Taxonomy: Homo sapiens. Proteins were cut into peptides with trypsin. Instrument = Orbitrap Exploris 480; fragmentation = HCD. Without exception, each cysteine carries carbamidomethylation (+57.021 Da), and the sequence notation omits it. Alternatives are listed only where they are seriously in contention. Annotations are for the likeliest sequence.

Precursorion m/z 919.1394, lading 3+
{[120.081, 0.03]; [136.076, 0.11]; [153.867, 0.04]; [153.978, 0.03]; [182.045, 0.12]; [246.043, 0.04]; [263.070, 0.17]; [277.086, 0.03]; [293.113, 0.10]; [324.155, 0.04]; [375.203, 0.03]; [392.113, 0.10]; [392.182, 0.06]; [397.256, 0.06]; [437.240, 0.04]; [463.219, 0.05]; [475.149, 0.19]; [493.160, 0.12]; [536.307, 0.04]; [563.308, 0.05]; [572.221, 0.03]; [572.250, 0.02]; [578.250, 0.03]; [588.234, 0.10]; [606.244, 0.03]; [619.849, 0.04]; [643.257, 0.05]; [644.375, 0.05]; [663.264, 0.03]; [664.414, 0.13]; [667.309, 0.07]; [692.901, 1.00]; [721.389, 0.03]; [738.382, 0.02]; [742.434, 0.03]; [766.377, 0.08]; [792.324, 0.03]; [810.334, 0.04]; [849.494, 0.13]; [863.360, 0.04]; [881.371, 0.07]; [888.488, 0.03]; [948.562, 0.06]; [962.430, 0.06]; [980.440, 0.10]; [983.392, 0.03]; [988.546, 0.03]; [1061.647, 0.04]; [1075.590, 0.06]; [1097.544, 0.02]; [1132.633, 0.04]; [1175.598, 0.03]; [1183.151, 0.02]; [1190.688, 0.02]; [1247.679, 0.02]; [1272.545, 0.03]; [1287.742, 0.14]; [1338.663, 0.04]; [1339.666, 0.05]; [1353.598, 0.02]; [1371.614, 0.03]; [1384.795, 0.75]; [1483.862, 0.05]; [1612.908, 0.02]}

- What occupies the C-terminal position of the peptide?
  Lysine [K].

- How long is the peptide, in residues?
  Number of residues: 25.

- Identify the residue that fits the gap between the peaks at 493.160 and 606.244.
  The gap is 113.084, which matches leucine or isoleucine (L/I), residue mass 113.084.

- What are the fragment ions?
  397.256 y3 | 664.414 y6 | 849.494 y8 | 948.562 y9 | 1061.647 y10 | 1190.688 y11 | 1287.742 y12 | 644.375 y12 2+ | 1384.795 y13 | 692.901 y13 2+ | 1483.862 y14 | 742.434 y14 2+ | 1612.908 y15 | 888.488 y16 2+ | 1075.590 y20 2+ | 263.070 b2 | 392.113 b3 | 493.160 b4 | 606.244 b5 | 663.264 b6 | 810.334 b7 | 881.371 b8 | 980.440 b9 | 1272.545 b11 | 1371.614 b12 | 475.149 b4-H2O | 588.234 b5-H2O | 792.324 b7-H2O | 863.360 b8-H2O | 962.430 b9-H2O | 1353.598 b12-H2O | 578.250 a5 | 277.086 int M[+15.9949]E | 293.113 int YE | 324.155 int PPE | 375.203 int GFAV | 392.182 int VYE | 437.240 int PPEL | 463.219 int AVYE | 536.307 int PPELV | 120.081 immonium F | 136.076 immonium Y

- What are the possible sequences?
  {"DM[+15.9949]ETIGFAVYEVPPELVGQPAVHLK": "near certain, 99%"}

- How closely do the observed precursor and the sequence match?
  Using the theoretical m/z of 919.1386, one obtains an error of +0.9 ppm.